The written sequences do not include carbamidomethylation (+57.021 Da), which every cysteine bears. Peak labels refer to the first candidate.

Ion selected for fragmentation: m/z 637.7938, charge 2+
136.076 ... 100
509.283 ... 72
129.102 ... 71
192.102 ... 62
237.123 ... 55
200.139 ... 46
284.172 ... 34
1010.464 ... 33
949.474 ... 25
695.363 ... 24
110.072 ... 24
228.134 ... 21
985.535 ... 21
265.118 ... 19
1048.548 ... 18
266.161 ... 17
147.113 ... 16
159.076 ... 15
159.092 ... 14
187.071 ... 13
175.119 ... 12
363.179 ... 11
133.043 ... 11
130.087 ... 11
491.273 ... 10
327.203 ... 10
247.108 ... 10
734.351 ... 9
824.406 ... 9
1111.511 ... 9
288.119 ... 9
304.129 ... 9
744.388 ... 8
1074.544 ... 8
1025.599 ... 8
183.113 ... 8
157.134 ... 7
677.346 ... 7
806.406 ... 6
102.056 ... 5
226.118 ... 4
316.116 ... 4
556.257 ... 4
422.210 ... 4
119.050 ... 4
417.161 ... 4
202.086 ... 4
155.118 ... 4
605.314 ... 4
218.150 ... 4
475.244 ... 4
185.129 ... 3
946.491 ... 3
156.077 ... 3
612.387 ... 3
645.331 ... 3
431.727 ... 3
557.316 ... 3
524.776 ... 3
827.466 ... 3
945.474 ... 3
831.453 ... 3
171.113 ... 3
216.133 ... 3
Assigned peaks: 102.056 is imm. E; 110.072 is imm. H; 129.102 is y1-18; 130.087 is y1-17; 136.076 is imm. Y; 147.113 is y1; 159.076 is int(TG); 159.092 is imm. W; 187.071 is int(GE); 226.118 is int(PQ); 237.123 is a2; 247.108 is b2-18; 265.118 is b2; 266.161 is y2-18; 284.172 is y2; 288.119 is int(TGE); 304.129 is b3-18; 316.116 is int(GEE); 363.179 is int(PQH); 417.161 is int(TGEE); 491.273 is y4-18; 509.283 is y4; 556.257 is y9^2; 695.363 is y5; 824.406 is y6; 1010.464 is y8; 1111.511 is y9
Best hit: YTGEEWPQHK
Chance of being right: 99%
Modified residues: none
Monoisotopic mass: 1273.5728 Da
Mass error: +0.2 ppm
Intensity explained: 63%
Bond coverage: 7 of 9
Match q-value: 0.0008
Protein: Glutathione S-transferase (DPMN_004073, A0A9D4MPN1)
Location: 34-43
Species: Dreissena polymorpha
Order taken from the database: G3-E4, P7-Q8

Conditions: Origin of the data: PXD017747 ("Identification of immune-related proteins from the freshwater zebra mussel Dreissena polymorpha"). Species: Dreissena polymorpha. Digestion of the proteins employed trypsin. Measured on Q Exactive HF.